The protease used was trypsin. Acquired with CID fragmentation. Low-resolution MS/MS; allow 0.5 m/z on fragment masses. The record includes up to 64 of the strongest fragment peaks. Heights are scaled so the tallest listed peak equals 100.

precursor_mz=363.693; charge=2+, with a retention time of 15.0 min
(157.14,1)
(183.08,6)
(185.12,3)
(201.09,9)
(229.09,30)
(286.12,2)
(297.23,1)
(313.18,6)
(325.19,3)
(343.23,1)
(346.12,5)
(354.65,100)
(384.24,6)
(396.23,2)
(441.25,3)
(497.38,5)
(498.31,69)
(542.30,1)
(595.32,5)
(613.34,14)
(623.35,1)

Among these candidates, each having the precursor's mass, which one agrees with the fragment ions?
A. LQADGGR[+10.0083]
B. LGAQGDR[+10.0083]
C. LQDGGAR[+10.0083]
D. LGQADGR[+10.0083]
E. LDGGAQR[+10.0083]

Choice E, LDGGAQR[+10.0083].

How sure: 99%
Assigned peaks: y(1) 185.12; a(2) 201.09; b(2) 229.09; b(3) 286.12; y(2) 313.18; b(4)-H2O 325.19; b(4) 343.23; prec-H2O 2+ 354.65; y(3) 384.24; b(5)-H2O 396.23; y(4) 441.25; y(5) 498.31; b(6) 542.30; y(6)-H2O 595.32; y(6) 613.34